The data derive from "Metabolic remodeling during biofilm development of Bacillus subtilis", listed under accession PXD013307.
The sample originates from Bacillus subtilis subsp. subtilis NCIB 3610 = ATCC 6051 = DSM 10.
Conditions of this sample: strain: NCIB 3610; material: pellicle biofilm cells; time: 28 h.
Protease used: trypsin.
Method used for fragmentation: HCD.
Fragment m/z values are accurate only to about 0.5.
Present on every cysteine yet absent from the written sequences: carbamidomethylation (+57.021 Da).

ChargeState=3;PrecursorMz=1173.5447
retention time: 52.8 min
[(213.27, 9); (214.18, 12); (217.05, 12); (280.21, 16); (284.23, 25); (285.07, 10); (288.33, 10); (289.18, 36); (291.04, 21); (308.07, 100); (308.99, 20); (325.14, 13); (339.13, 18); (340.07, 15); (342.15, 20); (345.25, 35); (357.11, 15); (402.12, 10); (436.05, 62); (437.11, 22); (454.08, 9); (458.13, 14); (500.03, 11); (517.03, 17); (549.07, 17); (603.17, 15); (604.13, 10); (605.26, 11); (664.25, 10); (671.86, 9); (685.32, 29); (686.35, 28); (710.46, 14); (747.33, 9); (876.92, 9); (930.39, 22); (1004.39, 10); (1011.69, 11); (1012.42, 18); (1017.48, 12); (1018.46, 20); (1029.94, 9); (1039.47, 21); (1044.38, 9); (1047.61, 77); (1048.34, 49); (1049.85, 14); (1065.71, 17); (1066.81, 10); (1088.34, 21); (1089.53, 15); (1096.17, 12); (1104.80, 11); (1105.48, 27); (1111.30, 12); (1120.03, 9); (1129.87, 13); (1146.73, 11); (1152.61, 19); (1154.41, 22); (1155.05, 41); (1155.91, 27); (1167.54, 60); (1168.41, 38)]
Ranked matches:
1) FCQLDTM(ox)VTVVDANRFWHDYQSGESLLDR - 90%
Modifications: oxidation on M7
Calculated mass: 3517.6031 Da
Precursor mass error: +2.6 ppm
Matched intensity: 38%
Protein: Zinc chaperone YciC (yciC, P94400)
Position in protein: 126-154
Protein's organism: Bacillus subtilis
Ion assignments: 308.07 b2, 1047.61 y17²⁺, 436.05 b3, 1167.54 y10, 1168.41 y10 M+1, 1105.48 y18²⁺, 437.11 b3 M+1, 1154.41 y19²⁺, 1012.42 y16²⁺, 549.07 b4, 603.17 y5, 710.46 y12²⁺, 1004.39 y9, 664.25 b5, 876.92 y14²⁺, 747.33 b6-H2O